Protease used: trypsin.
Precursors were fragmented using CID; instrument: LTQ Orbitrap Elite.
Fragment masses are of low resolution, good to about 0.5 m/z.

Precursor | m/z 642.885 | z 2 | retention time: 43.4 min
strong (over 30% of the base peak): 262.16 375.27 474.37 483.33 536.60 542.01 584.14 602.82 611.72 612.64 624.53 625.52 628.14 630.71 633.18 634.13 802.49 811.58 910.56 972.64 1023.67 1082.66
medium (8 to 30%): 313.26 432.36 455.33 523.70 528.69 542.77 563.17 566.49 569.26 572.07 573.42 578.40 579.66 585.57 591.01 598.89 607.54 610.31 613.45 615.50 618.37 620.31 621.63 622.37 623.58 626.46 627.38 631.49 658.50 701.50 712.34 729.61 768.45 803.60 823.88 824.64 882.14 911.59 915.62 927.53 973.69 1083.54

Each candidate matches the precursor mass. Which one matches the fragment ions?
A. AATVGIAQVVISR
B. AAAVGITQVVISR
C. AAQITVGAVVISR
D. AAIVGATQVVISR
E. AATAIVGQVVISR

Option: B; peptide: AAAVGITQVVISR.

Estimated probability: 0.99
Marked peaks:
| m/z | ion |
|---|---|
| 802.49 | y7 |
| 634.13 | precursor-18^2+ |
| 972.64 | y9 |
| 910.56 | b10 |
| 375.27 | y3 |
| 474.37 | y4 |
| 811.58 | b9 |
| 536.60 | y10^2+ |
| 483.33 | b6 |
| 1023.67 | b11 |
| 262.16 | y2 |
| 607.54 | y12^2+ |
| 973.69 | y9 isotope |
| 572.07 | y11^2+ |
| 573.42 | y5 |
| 701.50 | y6 |
| 712.34 | b8 |
| 911.59 | b10 isotope |
| 915.62 | y8 |
| 803.60 | y7 isotope |
| 455.33 | a6 |
| 313.26 | b4 |